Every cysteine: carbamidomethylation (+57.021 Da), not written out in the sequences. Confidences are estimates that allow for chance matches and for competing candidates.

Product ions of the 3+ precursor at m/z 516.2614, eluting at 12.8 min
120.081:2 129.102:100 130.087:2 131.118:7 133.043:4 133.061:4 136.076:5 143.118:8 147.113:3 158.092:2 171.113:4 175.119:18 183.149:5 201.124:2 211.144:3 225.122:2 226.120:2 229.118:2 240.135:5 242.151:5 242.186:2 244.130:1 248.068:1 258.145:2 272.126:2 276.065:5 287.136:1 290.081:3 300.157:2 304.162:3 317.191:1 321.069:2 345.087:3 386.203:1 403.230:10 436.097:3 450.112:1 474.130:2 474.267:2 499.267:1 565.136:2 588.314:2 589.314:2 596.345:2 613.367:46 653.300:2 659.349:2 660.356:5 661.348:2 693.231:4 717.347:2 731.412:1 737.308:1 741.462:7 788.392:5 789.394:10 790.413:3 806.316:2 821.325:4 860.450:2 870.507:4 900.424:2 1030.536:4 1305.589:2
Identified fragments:
y1 +R: 175.119
y2 +E: 304.162
y3 +V: 403.230
y5 +PI: 613.367
y6 +K: 741.462
y7 +E: 870.507
y8 +C: 1030.536
y10 +DC: 1305.589
y10^2: 653.300
y11^2 +K: 717.347
b2 +IK: 242.186
b6: 806.316
y1-NH3: 158.092
y2-NH3: 287.136
y3-NH3: 386.203
y5-NH3: 596.345
internal-DCC: 436.097
internal-CCE: 450.112
internal-DCCE: 565.136
immonium C(cam): 133.043
Ranked matches:
* IKDCCEKPIVER: 99%
Modified residues: only the fixed ones
Formula: C64H111N19O21S2
Precursor error: -1.3 ppm
Share of listed intensity explained: 34%
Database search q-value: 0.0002
Protein: Albumin (ALB, P19121)
Residues: 303-314
Protein's organism: Gallus gallus

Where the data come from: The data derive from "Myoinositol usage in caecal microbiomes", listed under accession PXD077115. Biological source: Gallus gallus. Sample conditions: material: enrichment culture cell pellet from caecal digesta; treatment: 13C-labelled myo-inositol, 1 mM; dose: 1 mM; time: 8 hour incubation; medium: anaerobic minimal medium, 39 °C. Protease used: trypsin. Note that the data were acquired on Q Exactive HF with HCD fragmentation.